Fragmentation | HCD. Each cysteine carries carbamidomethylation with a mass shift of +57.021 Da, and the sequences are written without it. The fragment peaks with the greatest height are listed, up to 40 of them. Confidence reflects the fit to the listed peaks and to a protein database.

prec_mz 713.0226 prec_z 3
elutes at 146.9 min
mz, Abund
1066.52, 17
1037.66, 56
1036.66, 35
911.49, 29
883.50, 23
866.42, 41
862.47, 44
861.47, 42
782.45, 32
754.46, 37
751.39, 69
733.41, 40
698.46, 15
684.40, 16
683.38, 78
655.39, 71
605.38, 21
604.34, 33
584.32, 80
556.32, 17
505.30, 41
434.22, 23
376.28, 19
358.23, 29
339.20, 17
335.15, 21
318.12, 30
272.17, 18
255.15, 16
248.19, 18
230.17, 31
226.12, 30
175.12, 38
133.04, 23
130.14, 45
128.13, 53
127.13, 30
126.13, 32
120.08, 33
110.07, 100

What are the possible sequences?
RELGQVVECSLDFGLVCR, 99%

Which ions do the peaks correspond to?
175.12	y1
335.15	y2
434.22	y3
751.39	y6
866.42	y7
1066.52	y9
584.32	b5
683.38	b6
782.45	b7
911.49	b8
318.12	y2-NH3
556.32	a5
655.39	a6
754.46	a7
883.50	a8
120.08	F immonium
133.04	C(cam) immonium

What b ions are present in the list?
b5, b6, b7 and b8.